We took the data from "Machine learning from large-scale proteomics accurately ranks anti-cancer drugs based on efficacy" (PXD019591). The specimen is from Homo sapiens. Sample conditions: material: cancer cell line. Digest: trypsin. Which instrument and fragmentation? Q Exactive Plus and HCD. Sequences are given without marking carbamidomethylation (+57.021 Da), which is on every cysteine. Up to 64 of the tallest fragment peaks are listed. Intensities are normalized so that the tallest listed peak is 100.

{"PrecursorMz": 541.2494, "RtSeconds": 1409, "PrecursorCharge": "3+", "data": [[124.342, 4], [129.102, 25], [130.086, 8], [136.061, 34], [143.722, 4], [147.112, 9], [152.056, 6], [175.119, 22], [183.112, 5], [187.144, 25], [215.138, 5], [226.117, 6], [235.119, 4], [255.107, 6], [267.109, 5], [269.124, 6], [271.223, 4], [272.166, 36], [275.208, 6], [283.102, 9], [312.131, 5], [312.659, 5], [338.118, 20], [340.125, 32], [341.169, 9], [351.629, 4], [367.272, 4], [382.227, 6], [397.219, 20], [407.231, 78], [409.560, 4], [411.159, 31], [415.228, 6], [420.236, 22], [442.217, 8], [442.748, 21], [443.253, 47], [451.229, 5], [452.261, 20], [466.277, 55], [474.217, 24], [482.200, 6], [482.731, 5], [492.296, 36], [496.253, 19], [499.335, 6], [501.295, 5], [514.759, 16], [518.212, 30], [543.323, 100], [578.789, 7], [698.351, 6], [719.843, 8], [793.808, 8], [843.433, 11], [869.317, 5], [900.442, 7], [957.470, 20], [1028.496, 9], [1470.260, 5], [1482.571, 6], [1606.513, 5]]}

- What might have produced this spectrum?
  LS(ph)GGAGAAGGGGADPGNKK - confident

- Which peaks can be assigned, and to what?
  129.102 [y1-H2O] | 130.086 [y1-NH3] | 147.112 [y1] | 183.112 [b2-H3PO4] | 269.124 [internal-PGN] | 272.166 [y5++] | 275.208 [y2] | 397.219 [internal-PGNK] | 442.217 [y10-NH3++] | 496.253 [b7-H3PO4] | 514.759 [y12++] | 543.323 [y5] | 578.789 [y14++] | 843.433 [y9] | 900.442 [y10] | 957.470 [y11] | 1028.496 [y12]

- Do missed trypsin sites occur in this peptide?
  Missed cleavages: 1; C-terminal to K18.

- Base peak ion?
  m/z 543.323 represents y5, namely the last 5 residues (PGNKK), charge 1+.

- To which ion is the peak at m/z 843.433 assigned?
  You are looking at y9 at m/z 843.433, which corresponds to the last 9 residues (GGADPGNKK), charge 1+.